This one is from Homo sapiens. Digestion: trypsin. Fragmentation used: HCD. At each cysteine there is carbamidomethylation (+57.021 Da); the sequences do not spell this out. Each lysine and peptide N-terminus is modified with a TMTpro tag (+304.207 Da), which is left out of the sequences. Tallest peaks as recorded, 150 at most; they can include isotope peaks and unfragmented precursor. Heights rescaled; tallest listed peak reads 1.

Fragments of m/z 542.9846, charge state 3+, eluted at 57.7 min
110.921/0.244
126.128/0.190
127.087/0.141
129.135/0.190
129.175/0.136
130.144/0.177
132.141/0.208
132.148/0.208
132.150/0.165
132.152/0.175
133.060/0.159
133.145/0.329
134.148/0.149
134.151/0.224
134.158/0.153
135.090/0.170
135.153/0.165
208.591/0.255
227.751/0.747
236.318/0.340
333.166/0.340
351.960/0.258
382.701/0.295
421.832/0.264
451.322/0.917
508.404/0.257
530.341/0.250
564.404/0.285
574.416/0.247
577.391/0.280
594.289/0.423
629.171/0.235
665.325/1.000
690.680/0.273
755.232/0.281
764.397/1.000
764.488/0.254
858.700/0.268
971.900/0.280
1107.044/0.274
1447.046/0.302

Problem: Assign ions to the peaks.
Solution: 451.322 y1, 564.404 y2, 764.488 y4, 594.289 b2, 665.325 b3, 764.397 b4, 126.128 reporter, 129.135 reporter, 130.144 reporter, 132.141 reporter, 132.148 reporter, 132.150 reporter, 132.152 reporter, 133.145 reporter, 134.148 reporter, 134.151 reporter, 134.158 reporter, 135.153 reporter

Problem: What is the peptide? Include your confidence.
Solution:
1. CEAVVAELK (99%)